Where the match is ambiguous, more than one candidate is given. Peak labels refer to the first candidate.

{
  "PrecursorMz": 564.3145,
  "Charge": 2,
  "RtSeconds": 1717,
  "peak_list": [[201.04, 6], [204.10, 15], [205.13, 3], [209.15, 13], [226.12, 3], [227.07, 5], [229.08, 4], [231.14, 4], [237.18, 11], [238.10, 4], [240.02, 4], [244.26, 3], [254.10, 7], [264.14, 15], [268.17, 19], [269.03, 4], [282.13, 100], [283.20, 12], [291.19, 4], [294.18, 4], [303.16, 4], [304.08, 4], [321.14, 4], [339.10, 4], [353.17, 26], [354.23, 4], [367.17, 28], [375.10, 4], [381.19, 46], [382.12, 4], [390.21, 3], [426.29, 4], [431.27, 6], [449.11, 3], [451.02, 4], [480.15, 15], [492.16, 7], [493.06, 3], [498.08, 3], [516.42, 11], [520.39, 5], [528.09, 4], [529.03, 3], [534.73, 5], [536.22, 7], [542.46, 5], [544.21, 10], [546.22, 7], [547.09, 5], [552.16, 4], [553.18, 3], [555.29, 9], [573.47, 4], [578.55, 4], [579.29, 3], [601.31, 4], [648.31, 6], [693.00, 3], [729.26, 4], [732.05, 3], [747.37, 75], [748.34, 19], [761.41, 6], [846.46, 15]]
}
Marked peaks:
282.13: b3
747.37: y7
381.19: b4
367.17: y3
353.17: a4
268.17: b6²⁺
748.34: y7 iso1
204.10: y2
480.15: y4
846.46: y8
264.14: b3-H2O
555.29: prec-H2O²⁺
254.10: a3
648.31: b7
761.41: b8
382.12: b4 iso1
First choice: SGHVPGIIYGK (99%)
Elemental formula: C52H82N14O14
Theoretical neutral mass: 1126.6135 Da
Share of listed intensity explained: 63%
Bond coverage: 6 of 10
Species: Bacillus subtilis
Measured neutral mass: 1126.614 Da
Specificity: one end was not made by the enzyme
Order not shown by the fragments: S1-H3, P5-G6, G10-K11

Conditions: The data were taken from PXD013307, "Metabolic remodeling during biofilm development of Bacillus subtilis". The sample was obtained from Bacillus subtilis subsp. subtilis NCIB 3610 = ATCC 6051 = DSM 10. The sample: strain: NCIB 3610; material: pellicle biofilm cells; time: 28 h. Proteins were digested with trypsin. Ions fragmented via HCD. The fragment scans are low resolution (about ±0.5 m/z).